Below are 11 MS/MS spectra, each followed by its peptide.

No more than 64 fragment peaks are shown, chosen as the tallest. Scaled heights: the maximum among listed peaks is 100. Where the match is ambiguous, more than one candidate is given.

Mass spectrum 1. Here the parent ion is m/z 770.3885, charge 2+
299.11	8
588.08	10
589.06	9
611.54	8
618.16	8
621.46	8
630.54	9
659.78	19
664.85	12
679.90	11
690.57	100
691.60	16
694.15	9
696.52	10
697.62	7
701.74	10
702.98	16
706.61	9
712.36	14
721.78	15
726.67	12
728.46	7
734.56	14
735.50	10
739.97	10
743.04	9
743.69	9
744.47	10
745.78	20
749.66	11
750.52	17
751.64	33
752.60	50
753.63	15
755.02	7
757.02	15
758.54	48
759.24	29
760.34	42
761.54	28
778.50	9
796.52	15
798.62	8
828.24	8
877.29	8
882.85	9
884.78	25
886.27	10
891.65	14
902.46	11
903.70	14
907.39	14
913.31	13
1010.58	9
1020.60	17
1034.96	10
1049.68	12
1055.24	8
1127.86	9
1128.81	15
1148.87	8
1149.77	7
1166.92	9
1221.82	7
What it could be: {"TFAAEEISSMVLNK": "90%"}
Fragment ions: 1020.60: y9; 891.65: y8; 1049.68: b10-H2O; 744.47: b7-H2O; 778.50: y7; 621.46: a6

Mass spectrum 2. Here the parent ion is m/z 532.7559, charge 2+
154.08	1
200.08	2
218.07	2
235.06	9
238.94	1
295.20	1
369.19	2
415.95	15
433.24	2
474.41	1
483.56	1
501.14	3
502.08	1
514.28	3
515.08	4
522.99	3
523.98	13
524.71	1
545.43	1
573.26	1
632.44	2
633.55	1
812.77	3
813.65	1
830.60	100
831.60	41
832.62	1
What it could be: {"SM[+15.9949]PTSAALDR": "90%"}
Fragment ions: 830.60: y8; 831.60: y8 isotope; 415.95: y8++; 523.98: precursor-H2O++; 235.06: b2; 218.07: b2-NH3; 632.44: y6; 474.41: y4

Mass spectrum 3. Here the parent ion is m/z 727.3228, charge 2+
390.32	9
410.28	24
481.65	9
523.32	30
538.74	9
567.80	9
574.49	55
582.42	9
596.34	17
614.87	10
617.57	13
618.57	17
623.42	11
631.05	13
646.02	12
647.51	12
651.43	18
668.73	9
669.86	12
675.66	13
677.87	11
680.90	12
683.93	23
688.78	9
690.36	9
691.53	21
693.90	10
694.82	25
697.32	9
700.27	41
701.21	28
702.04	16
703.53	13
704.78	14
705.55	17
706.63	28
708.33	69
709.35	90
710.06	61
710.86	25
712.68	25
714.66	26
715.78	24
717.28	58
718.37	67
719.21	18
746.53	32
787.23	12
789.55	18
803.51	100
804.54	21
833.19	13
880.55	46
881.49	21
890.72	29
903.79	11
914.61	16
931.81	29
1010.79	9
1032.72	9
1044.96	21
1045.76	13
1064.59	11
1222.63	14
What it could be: {"DFM[+15.9949]IQGGDPSGTGR": "99%"}
Fragment ions: 803.51: y9; 708.33: b6; 718.37: precursor-H2O++; 574.49: y6; 880.55: b8; 746.53: y8; 523.32: b4; 410.28: b3; 804.54: y9 isotope; 881.49: b8 isotope; 651.43: b5; 1222.63: b12; 1064.59: b10; 623.42: a5; 690.36: b6-H2O; 390.32: y4

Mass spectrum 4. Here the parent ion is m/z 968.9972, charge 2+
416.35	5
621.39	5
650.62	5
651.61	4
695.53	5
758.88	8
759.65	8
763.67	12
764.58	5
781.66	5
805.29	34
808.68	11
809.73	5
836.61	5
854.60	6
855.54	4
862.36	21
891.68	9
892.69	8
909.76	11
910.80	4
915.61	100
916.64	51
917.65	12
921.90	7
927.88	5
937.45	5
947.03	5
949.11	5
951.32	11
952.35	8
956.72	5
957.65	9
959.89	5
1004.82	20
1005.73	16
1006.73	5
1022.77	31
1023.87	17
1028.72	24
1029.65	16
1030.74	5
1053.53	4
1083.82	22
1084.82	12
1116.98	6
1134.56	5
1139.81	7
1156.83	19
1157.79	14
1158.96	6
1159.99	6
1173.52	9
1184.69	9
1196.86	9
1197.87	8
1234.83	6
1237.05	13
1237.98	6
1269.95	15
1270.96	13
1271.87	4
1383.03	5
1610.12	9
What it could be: {"TINPELLQIPSDM[+15.9949]FFR": "90%"}
Fragment ions: 915.61: y7; 916.64: y7 isotope; 805.29: y13++; 1022.77: b9; 1028.72: y8; 862.36: y14++; 1004.82: b9-H2O; 1156.83: y9; 1023.87: b9 isotope; 1029.65: y8 isotope; 1269.95: y10; 1157.79: y9 isotope; 1270.96: y10 isotope; 763.67: b7-H2O; 909.76: b8; 891.68: b8-H2O; 1139.81: y9-NH3; 650.62: b6-H2O; 1383.03: y11; 781.66: b7; 910.80: b8 isotope

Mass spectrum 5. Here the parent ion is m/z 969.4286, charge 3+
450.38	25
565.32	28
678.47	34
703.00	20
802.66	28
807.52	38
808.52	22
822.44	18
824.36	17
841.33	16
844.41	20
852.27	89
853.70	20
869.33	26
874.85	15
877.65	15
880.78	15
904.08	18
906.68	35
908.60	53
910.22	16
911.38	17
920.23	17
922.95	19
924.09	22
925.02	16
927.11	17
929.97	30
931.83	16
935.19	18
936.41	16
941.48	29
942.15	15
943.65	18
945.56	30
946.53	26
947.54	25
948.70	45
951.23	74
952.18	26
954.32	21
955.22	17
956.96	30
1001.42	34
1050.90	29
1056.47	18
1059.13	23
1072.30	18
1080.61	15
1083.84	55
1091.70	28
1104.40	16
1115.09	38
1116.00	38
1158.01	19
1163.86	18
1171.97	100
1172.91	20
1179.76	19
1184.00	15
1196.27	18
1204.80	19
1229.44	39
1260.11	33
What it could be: {"KEEEEDDEEEEVLVIQGVEIDC[+57.0215]DR": "99%"}
Fragment ions: 1171.97: b20++; 852.27: b14++; 908.60: b15++; 1229.44: b21++; 1115.09: b19++; 807.52: y6; 906.68: y7; 1001.42: b17++; 678.47: y5; 1050.90: b18++; 802.66: b13++; 565.32: y4; 1091.70: y9; 450.38: y3; 808.52: y6 isotope; 1204.80: y10; 1196.27: y20++

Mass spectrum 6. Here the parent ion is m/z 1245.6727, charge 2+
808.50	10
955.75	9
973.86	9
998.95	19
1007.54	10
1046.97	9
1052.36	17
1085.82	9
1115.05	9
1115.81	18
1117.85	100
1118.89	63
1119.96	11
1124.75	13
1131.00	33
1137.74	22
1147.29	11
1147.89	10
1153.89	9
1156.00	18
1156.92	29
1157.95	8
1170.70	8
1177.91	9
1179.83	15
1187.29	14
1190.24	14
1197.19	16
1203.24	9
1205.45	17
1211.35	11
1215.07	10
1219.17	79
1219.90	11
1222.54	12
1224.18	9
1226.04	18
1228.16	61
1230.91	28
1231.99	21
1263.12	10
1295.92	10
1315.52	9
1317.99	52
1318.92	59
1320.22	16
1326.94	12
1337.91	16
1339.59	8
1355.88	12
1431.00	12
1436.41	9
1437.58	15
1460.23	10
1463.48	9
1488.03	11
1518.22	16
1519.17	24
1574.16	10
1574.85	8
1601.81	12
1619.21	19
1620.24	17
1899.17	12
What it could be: {"IELSSLTQTSISLPFITATADGPK": "90%"}
Fragment ions: 1117.85: y11; 1118.89: y11 isotope; 1317.99: y13; 1156.92: b11-NH3; 1230.91: y12; 1231.99: y12 isotope; 1619.21: y16; 1620.24: y16 isotope; 1355.88: b13-H2O; 1431.00: y14; 973.86: b9; 955.75: b9-H2O; 1157.95: b11-NH3 isotope

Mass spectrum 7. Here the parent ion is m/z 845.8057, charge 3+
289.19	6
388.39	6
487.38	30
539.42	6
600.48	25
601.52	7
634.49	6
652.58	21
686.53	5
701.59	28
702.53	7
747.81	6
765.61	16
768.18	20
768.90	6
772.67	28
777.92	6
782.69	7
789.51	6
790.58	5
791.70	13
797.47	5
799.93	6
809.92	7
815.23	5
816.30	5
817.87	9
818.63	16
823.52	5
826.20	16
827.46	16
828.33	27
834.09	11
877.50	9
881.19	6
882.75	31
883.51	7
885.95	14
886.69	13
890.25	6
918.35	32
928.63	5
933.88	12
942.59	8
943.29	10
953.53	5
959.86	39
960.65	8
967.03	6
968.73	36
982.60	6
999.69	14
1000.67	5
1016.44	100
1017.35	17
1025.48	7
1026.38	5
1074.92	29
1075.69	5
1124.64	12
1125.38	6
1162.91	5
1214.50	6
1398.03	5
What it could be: {"AGSPLLIIAEDIEQEALATLVVNR": "90%"}
Fragment ions: 1016.44: b20-H2O++; 959.86: b19-H2O++; 968.73: b19++; 918.35: b18++; 882.75: b17++; 487.38: y4; 1074.92: b21++; 701.59: y6; 772.67: y7; 600.48: y5; 652.58: b7; 765.61: b8; 818.63: b9-H2O; 826.20: b16++; 885.95: y16++; 933.88: y17-H2O++; 942.59: y17++; 702.53: y6 isotope; 601.52: y5 isotope; 289.19: y2; 634.49: b7-H2O; 539.42: b6; 388.39: y3

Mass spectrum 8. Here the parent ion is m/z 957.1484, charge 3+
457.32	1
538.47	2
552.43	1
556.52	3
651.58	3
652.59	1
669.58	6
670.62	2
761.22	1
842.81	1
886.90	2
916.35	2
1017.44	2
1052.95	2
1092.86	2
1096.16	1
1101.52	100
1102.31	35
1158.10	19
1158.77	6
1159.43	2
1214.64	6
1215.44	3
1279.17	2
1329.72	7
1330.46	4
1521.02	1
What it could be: {"IVTELLPATTFYPAEDYHQQYLEK": "90%"}
Fragment ions: 669.58: b6; 1158.77: a11; 651.58: b6-H2O; 556.52: b5; 670.62: b6 isotope; 652.59: b6-H2O isotope

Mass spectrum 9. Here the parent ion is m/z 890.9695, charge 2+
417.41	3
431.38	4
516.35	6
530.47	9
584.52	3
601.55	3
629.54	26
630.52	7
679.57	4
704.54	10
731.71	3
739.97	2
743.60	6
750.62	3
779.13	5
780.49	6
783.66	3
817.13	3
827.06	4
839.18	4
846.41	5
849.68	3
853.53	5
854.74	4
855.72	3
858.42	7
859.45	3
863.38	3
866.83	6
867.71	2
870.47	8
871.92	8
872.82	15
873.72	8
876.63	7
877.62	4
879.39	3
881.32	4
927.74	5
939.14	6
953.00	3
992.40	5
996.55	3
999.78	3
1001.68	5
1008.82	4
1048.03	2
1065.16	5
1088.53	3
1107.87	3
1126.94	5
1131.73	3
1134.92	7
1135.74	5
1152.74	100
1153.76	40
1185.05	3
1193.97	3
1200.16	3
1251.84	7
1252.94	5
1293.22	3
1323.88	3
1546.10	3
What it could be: {"VVIFAVPGAFTPTC[+57.0215]SSK": "90%"}
Fragment ions: 1152.74: y11; 1153.76: y11 isotope; 629.54: b6; 530.47: b5; 630.52: b6 isotope; 1251.84: y12; 780.49: y7; 1252.94: y12 isotope; 1001.68: b10; 679.57: y6; 431.38: a4; 601.55: a6; 783.66: b8

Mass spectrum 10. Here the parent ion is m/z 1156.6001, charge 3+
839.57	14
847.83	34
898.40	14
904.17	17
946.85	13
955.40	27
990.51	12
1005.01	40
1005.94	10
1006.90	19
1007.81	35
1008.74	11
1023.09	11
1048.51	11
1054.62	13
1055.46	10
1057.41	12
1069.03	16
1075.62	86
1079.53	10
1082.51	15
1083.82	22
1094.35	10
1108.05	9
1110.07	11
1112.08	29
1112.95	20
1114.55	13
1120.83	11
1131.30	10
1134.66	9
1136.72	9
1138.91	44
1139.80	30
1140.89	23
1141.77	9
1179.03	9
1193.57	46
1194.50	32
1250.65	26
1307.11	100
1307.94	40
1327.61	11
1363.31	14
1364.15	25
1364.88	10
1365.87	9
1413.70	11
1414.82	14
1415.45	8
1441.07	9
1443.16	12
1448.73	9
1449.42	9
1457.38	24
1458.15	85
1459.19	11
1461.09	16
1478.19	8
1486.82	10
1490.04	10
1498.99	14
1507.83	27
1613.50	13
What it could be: {"MNPLVSTLNLYDVVNTPGVTADVSHIDASAVVR": "90%"}
Fragment ions: 1307.11: y25++; 1193.57: y23++; 1005.01: y20++ or y29+++; 847.83: y17++; 1457.38: y28++; 1363.31: y26++; 1054.62: y10; 1413.70: y27++; 1055.46: y10 isotope

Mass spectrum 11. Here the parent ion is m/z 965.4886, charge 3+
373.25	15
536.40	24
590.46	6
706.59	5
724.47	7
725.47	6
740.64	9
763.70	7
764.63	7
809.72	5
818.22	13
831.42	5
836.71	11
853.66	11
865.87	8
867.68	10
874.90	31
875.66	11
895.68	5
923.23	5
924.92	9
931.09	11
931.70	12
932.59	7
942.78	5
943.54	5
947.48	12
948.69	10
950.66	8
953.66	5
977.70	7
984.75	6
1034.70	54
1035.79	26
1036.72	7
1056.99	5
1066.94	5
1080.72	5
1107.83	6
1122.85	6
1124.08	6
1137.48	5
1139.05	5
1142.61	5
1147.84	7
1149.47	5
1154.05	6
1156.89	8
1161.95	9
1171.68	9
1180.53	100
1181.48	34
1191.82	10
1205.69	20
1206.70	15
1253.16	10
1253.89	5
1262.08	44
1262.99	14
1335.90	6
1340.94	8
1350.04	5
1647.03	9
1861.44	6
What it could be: {"VIENANVIMATYEDALLGDVQVYPEK": "90%"}
Fragment ions: 1180.53: b22++; 1034.70: y9; 1262.08: b23++; 874.90: b16++; 1035.79: y9 isotope; 536.40: y4; 373.25: y3; 818.22: b15++; 853.66: b8; 931.09: b17++; 740.64: b7; 865.87: b16-H2O++; 950.66: b18-H2O++; 1156.89: b11; 1147.84: y10; 977.70: y8; 984.75: b9; 1066.94: b20++

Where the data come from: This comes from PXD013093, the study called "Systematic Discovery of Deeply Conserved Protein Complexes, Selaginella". Biological source: Selaginella moellendorffii. Co-fractionation mass spectrometry of a native protein extract from the spike moss Selaginella moellendorffii to discover conserved protein complexes. One extract from green tissue was separated by size exclusion chromatography and by a triple-column ion exchange series, and each fraction was analysed by LC-MS/MS. Digested with trypsin. Instrument = Orbitrap Fusion Lumos. Fragment m/z values are accurate only to about 0.5.